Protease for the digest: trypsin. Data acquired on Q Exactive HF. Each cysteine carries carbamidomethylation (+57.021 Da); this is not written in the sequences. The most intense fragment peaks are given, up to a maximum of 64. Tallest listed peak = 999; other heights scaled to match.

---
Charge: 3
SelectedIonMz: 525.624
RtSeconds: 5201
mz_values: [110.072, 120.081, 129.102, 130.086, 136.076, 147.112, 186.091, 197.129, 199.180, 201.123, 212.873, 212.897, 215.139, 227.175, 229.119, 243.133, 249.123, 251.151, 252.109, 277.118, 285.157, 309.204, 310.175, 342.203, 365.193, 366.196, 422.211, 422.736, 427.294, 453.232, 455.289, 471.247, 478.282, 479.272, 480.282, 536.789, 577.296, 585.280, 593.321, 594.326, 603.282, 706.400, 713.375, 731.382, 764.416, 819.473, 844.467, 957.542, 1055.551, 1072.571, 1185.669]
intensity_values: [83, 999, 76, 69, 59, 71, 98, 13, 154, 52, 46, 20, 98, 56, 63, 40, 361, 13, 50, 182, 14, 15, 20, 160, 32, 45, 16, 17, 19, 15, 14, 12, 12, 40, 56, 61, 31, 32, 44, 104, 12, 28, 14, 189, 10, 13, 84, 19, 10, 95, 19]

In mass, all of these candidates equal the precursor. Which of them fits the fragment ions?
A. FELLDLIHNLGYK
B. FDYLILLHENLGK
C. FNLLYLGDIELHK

Best fit: A
For the b and y ions, the match counts are 14 for A, 1 for B and 1 for C.

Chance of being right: 0.99
Peak identities:
120.081: F immonium
249.123: a2
731.382: y6
277.118: b2
342.203: int LLD
199.180: int LL-CO
594.326: y5
215.139: int EL-CO
1072.571: y9
844.467: b7
110.072: H immonium
129.102: y1-H2O
147.112: y1
130.086: y1-NH3
229.119: int LD
536.789: y9²⁺
136.076: Y immonium
227.175: int LL
480.282: y4
201.123: int LD-CO
252.109: int HN
366.196: y6²⁺
479.272: y8²⁺
243.133: int EL
365.193: int IHN
577.296: y5-NH3
310.175: y2
957.542: y8
1185.669: y10
422.736: y7²⁺
422.211: int HNLG
713.375: b6-H2O
285.157: int NLG
251.151: int IH
1055.551: y9-NH3